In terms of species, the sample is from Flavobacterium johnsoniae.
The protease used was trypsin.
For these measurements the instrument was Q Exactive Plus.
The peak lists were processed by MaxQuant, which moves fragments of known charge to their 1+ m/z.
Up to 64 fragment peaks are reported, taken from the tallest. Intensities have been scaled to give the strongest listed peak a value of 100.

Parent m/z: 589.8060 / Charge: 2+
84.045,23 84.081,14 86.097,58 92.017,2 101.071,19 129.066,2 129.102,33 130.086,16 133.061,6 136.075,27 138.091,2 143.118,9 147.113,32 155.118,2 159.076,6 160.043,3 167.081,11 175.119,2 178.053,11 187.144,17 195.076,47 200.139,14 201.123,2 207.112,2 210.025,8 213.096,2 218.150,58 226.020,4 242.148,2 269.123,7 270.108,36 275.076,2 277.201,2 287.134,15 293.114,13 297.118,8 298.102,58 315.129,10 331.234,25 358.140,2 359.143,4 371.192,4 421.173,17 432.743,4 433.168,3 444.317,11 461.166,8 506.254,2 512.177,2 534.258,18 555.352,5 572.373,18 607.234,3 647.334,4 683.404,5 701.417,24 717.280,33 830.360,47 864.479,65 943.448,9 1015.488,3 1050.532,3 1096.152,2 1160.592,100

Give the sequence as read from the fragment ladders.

The 2+ precursor at m/z 589.8060 corresponds to a neutral mass of 1177.597 Da.

y ions read from the C-terminal end; the starting point is water plus a proton (19.018):
y1 147.113: +128.095 = K
y2 218.150: +71.037 = A
y3 331.234: +113.084 = L/I
y4 444.317: +113.083 = L/I
y5 572.373: +128.056 = Q
y6 701.417: +129.044 = E
y7 864.479: +163.062 = Y
y? 1050.532: +186.053 = tentatively A + D, or E + G, order unknown
Delta (MH+ - last y): 128.07 = Q

b ladder, starting at 1.007 for a proton, read from the N-terminus:
b2 315.129: +314.122 = tentatively Q + W, order unknown
b4 607.234: +292.105 = tentatively E + Y, order unknown

The steps fix Q[gap 186.053]YEQLLAK, where a mass stands for residues that they leave open. L stands for leucine or isoleucine, which have the same mass.

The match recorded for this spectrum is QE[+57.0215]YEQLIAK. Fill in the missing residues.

186.053: E[+57.0215], 186.064 by calculation
The peptide's calculated mass is 1177.598 Da.

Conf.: 0.90
Labelled peaks: 864.479 y7, 298.102 b2-NH3, 86.097 imm L/I, 218.150 y2, 830.360 b6-H2O, 717.280 b5-H2O, 129.102 y1-H2O, 147.113 y1, 136.075 imm Y, 331.234 y3, 701.417 y6, 84.045 imm E-H2O, 101.071 a1, 572.373 y5, 421.173 internal-YEQ, 130.086 y1-NH3, 287.134 a2, 84.081 imm K-NH3, 200.139 y2-H2O, 293.114 internal-YE, 444.317 y4, 315.129 b2, 943.448 b7-H2O, 461.166 b3-NH3, 297.118 b2-H2O, 555.352 y5-NH3, 683.404 y6-H2O, 432.743 y7++, 371.192 internal-EQL, 1050.532 y8, 607.234 b4, 201.123 y2-NH3, 242.148 internal-QL